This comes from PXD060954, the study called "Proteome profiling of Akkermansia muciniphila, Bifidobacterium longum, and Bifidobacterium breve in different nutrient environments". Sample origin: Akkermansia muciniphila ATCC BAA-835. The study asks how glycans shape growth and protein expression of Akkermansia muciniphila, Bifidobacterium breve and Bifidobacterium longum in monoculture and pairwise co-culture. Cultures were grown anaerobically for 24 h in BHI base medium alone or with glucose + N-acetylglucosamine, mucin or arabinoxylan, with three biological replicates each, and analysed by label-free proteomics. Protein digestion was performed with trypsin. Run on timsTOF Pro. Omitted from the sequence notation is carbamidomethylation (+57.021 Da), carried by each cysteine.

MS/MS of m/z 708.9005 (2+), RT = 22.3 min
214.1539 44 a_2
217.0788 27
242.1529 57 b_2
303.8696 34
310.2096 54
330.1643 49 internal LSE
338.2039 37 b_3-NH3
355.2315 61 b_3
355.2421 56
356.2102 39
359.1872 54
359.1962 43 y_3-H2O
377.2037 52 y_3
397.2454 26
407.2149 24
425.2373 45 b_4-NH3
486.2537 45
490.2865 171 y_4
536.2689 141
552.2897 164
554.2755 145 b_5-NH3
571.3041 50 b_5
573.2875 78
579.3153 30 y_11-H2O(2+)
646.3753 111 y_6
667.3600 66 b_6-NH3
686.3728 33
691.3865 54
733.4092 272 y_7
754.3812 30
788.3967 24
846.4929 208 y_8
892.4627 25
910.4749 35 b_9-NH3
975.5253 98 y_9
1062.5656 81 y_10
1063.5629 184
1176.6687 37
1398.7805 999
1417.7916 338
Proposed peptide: QLLSELSGVLETK
Confidence in the match: 0.99
Chemical formula: C62H109N15O22
Theoretical neutral mass: 1415.7872 Da
Precursor mass error: -0.5 ppm
Bond coverage: 8 of 12
Species: Akkermansia muciniphila
Residues the ladder does not order: Q1-L2, G8-V9, E11-K13